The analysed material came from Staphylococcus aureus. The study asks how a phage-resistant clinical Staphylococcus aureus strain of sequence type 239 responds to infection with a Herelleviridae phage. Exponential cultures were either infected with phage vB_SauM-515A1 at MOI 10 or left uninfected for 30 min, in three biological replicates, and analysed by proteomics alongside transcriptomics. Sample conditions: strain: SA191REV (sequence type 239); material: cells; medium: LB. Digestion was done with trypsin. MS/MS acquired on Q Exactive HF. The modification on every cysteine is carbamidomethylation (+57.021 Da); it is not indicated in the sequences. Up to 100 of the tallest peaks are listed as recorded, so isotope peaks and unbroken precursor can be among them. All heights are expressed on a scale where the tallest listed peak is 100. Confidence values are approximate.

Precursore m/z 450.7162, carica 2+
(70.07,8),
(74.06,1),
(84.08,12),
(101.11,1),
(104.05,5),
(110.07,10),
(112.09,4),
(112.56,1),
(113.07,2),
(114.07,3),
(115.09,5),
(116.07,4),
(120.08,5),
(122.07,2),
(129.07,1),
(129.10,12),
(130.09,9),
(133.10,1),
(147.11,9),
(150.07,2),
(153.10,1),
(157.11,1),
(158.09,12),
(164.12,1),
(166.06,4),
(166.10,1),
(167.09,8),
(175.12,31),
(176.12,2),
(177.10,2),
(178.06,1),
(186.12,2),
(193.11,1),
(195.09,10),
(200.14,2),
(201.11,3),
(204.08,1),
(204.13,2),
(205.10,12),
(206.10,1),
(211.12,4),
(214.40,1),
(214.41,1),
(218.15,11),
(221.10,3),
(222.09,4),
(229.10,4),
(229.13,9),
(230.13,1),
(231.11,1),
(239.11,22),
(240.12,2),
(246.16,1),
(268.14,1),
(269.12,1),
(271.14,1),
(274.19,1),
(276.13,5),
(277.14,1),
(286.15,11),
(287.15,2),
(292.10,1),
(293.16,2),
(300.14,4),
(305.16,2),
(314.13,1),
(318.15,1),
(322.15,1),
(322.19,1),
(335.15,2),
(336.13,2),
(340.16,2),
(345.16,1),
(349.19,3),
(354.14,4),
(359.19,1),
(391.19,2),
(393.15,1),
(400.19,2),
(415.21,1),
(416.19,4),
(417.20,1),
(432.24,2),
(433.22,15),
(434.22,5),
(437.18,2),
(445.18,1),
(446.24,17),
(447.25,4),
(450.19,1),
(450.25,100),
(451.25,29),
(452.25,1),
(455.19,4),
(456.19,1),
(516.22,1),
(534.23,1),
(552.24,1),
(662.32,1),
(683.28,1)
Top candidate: THTDPMAK
Probability correct: 99%
Elemental formula: C37H61N11O13S
Theoretical neutral mass: 899.4171 Da
Precursor mass error: +0.8 ppm
Cleavages seen: 7 of 7
Order not fixed by the main ion series: none
Assignments:
mz,ion
70.07,immonium P
74.06,a1
84.08,immonium K-NH3
101.11,immonium K
104.05,immonium M
110.07,immonium H
129.10,y1-H2O
130.09,y1-NH3
147.11,y1
200.14,y2-H2O
211.12,a2
218.15,y2
221.10,b2-H2O
239.11,b2
240.12,b2 iso1
300.14,internal-PMA
314.13,internal-TDP
322.15,b3-H2O
336.13,internal-HTD-H2O
340.16,b3
349.19,y3
354.14,internal-HTD
391.19,y7-H2O²⁺
400.19,y7²⁺
437.18,b4-H2O
445.18,internal-TDPM
446.24,y4
447.25,y4 iso1
455.19,b4
456.19,b4 iso1
534.23,b5-H2O
552.24,b5
662.32,y6
683.28,b6